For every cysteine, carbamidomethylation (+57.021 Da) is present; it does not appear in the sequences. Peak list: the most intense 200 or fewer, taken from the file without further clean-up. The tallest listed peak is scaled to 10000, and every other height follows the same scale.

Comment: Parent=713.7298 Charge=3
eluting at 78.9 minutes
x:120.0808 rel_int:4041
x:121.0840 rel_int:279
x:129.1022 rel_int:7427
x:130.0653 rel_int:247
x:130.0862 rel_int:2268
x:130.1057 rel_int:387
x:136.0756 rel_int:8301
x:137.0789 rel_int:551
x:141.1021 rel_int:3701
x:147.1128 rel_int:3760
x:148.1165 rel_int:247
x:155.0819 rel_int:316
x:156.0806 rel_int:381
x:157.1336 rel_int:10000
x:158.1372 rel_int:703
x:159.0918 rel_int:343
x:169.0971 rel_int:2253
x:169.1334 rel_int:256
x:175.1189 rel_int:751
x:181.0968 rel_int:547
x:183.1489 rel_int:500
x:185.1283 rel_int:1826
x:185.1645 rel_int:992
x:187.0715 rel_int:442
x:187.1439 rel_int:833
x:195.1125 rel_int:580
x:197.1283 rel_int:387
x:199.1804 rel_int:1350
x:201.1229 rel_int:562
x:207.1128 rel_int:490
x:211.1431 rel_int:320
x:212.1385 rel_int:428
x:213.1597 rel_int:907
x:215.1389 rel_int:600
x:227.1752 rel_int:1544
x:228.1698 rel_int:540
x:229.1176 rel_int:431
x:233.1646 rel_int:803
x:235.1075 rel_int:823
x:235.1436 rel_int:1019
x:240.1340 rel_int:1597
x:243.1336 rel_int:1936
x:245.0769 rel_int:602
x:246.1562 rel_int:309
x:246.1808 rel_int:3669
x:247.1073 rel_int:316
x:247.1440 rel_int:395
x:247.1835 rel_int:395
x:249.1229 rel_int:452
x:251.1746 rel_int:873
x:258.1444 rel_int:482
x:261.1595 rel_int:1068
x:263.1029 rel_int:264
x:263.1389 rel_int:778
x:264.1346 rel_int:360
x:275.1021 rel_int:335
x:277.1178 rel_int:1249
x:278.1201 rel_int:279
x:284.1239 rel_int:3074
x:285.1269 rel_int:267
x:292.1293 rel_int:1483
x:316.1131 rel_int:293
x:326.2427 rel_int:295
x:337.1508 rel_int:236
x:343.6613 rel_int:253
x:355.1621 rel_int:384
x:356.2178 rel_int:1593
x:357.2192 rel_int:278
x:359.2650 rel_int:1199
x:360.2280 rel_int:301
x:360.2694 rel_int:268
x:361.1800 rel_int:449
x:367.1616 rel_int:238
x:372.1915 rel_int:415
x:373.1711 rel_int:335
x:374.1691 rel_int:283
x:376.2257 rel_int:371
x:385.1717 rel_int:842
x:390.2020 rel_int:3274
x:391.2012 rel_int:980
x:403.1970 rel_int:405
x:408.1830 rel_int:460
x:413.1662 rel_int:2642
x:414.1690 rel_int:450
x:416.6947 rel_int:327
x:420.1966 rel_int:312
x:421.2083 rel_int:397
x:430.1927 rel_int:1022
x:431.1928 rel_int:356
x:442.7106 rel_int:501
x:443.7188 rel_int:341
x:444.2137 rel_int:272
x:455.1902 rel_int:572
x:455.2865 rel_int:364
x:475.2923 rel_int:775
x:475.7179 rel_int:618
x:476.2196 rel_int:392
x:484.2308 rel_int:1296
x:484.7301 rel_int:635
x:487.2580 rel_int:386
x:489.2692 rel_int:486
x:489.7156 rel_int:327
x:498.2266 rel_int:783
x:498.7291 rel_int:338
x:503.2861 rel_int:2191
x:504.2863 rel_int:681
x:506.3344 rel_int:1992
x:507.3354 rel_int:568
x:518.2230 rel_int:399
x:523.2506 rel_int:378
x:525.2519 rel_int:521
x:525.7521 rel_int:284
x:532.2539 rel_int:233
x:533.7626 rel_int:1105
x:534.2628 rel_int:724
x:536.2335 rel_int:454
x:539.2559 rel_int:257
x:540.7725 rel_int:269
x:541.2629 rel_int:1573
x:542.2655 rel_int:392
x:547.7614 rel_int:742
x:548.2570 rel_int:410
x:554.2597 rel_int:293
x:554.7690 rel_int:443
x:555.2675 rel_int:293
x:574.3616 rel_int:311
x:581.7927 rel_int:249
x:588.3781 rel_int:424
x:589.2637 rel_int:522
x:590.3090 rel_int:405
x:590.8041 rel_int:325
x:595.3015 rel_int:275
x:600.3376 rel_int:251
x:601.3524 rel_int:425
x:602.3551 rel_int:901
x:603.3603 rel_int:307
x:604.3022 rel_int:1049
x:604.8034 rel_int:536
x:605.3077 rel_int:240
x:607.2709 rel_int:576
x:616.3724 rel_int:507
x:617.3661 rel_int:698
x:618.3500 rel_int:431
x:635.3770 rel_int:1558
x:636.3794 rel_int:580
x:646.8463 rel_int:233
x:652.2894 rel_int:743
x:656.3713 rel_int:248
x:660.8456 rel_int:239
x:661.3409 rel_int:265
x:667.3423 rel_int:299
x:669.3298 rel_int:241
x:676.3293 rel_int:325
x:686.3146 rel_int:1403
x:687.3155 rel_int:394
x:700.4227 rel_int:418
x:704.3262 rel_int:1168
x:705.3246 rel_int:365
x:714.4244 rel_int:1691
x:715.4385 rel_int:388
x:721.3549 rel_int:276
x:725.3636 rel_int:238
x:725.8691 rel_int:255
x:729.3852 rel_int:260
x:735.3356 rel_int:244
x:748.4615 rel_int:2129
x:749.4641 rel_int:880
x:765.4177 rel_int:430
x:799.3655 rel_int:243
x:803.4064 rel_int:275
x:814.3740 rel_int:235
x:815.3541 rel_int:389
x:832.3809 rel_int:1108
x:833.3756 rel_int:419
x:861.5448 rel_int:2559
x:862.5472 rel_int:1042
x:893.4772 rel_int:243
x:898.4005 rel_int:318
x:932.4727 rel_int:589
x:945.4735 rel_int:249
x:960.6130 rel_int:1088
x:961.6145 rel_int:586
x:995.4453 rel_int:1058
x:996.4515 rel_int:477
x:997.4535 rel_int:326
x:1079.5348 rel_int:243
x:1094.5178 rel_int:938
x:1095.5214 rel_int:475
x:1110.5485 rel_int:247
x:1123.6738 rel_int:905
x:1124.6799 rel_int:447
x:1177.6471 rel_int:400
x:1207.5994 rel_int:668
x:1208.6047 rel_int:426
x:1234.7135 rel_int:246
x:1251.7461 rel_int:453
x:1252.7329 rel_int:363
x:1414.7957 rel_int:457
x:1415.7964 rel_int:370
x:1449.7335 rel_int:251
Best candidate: AIPADEKYQYVLLEFIVK
Certainty: 99%
PTMs: none
Error: +0.6 ppm
Matched intensity: 52%
Bonds covered: 12 of 17
From protein: Outer membrane protein assembly factor BamA (TDE_2601, Q73JH4)
Taxon: Treponema denticola
Precursor neutral mass: 2138.168 Da
Order not fixed by the main ion series: A1-I2, P3-K7
Identified fragments:
147.11  y1
246.18  y2
359.27  y3
506.33  y4
635.38  y5
748.46  y6
861.54  y7
960.61  y8
1123.67  y9
1251.75  y10
1414.80  y11
185.13  b2
129.10  y1-H2O
130.09  y1-NH3
228.17  y2-H2O
617.37  y5-H2O
618.35  y5-NH3
1234.71  y10-NH3
157.13  a2
284.12  int PAD
316.11  int ADE
326.24  int VLL
355.16  int DEK-H2O
356.22  int LLE
360.23  int FIV
372.19  int LEF-H2O
373.17  int DEK
376.23  int YVL
390.20  int LEF
403.20  int EKY-H2O
413.17  int PADE
421.21  int EKY
455.19  int YQY
455.29  int VLLE
489.27  int EFIV
503.29  int LLEF
536.23  int DEKY
541.26  int PADEK
554.26  int YQYV
704.33  int PADEKY
120.08  F immonium
136.08  Y immonium
121.08  F immonium isotope
130.11  y1-H2O isotope
137.08  Y immonium isotope
148.12  y1 isotope
158.14  a2 isotope
247.18  y2 isotope
285.13  int PAD isotope
357.22  int LLE isotope
360.27  y3 isotope
414.17  int PADE isotope
504.29  int LLEF isotope
507.34  y4 isotope
542.27  int PADEK isotope
636.38  y5 isotope
705.32  int PADEKY isotope
749.46  y6 isotope
862.55  y7 isotope
961.61  y8 isotope
1124.68  y9 isotope
1415.80  y11 isotope

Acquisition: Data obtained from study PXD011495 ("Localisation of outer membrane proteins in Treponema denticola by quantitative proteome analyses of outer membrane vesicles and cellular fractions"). Species of origin: Treponema denticola ATCC 35405. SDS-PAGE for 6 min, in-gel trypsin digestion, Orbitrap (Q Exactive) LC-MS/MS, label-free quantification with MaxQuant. Protein digestion was performed with trypsin. The experiment used Q Exactive as its mass spectrometer.